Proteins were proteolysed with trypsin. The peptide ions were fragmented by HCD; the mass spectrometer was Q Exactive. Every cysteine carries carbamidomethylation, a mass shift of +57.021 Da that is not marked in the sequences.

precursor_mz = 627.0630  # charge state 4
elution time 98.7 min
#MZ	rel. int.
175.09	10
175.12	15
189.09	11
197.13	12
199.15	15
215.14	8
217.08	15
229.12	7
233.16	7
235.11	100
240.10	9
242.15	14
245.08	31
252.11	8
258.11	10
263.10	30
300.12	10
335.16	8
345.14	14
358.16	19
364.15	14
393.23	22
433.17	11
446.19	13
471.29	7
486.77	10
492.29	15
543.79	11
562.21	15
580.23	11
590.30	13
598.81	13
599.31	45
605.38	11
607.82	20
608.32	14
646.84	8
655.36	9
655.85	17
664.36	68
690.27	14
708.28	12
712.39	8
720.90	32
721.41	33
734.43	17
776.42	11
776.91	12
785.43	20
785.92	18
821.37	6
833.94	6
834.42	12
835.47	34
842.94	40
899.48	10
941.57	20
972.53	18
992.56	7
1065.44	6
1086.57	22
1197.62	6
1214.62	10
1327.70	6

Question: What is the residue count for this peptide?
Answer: 21 residues.

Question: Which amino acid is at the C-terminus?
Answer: It is arginine (R).

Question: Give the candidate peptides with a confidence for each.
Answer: DFTSEQIDEILQNHTEIVFAR, 99%

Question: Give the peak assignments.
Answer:
- 175.12: y_1
- 189.09: internal TS
- 217.08: internal SE
- 229.12: internal ID
- 235.11: a_2
- 240.10: internal EQ-H2O
- 242.15: internal QI
- 245.08: internal DE
- 252.11: internal NH
- 258.11: internal EQ
- 263.10: b_2
- 345.14: internal SEQ
- 358.16: internal IDE
- 364.15: b_3
- 393.23: y_3
- 433.17: b_4-H2O
- 446.19: internal TSEQ
- 486.77: y_8(2+)
- 492.29: y_4
- 543.79: y_9(2+)
- 562.21: b_5-H2O
- 580.23: b_5
- 598.81: y_10-H2O(2+)
- 599.31: y_10-NH3(2+)
- 605.38: y_5
- 607.82: y_10(2+)
- 655.36: y_11-H2O(2+)
- 655.85: y_11-NH3(2+)
- 664.36: y_11(2+)
- 690.27: b_6-H2O
- 708.28: b_6
- 712.39: y_12-NH3(2+)
- 720.90: y_12(2+)
- 721.41: y_12(2+) iso1
- 734.43: y_6
- 776.42: y_13-H2O(2+)
- 776.91: y_13-NH3(2+)
- 785.43: y_13(2+)
- 821.37: b_7
- 833.94: y_14-H2O(2+)
- 834.42: y_14-NH3(2+)
- 835.47: y_7
- 842.94: y_14(2+)
- 899.48: y_15(2+)
- 972.53: y_8
- 1065.44: b_9
- 1086.57: y_9
- 1197.62: y_10-NH3
- 1214.62: y_10
- 1327.70: y_11

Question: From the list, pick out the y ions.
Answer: y1, y3, y4, y5, y6, y7, y8, y9, y10, y11, y12, y13, y14 and y15.

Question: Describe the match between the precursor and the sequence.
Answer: +1.8 ppm, based on a calculated m/z of 627.0619.

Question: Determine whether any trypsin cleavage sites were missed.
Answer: No site was missed.

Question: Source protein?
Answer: Sodium/potassium-transporting ATPase subunit alpha-3 (Atp1a3, Q6PIC6), residues 662 to 682.